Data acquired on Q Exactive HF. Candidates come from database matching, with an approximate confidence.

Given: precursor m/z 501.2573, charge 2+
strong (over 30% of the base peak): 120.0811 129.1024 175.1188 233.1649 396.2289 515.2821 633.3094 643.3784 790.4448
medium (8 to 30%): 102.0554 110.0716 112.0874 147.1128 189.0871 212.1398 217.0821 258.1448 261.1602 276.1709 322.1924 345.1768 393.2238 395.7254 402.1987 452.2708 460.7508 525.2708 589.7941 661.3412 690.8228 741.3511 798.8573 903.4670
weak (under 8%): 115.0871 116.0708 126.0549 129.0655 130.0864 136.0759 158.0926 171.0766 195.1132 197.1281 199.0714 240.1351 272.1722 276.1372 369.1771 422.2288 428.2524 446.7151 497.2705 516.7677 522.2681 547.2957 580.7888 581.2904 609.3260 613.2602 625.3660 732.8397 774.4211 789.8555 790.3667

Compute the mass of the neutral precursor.
Multiplying (m/z − 1.00728) by 2 gives a neutral mass of 1000.500 Da.

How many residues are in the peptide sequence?
It contains 8 residues.

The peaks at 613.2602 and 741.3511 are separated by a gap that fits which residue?
The spacing comes out at 128.0909. That corresponds to lysine (K), residue mass 128.0950.

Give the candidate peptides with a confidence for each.
IFKLGS[Phospho]EK [99%]

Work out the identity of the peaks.
imm(E) (102.0554); imm(F) (120.0811); y1-H2O (129.1024); y1-NH3 (130.0864); y1 (147.1128); a2 (233.1649); y2-H2O (258.1448); b2 (261.1602); internal FK (276.1709); y6-H3PO4++ (322.1924); y3-H3PO4 (345.1768); y7-H3PO4++ (395.7254); y4-H3PO4 (402.1987); precursor-H3PO4++ (452.2708); y5-H3PO4 (515.2821); y5 (613.2602); y6-H3PO4 (643.3784); y6 (741.3511); y7-H3PO4 (790.4448)

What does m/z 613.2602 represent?
m/z 613.2602 is assigned as y5, that is, the last 5 residues (LGSEK), charge 1+.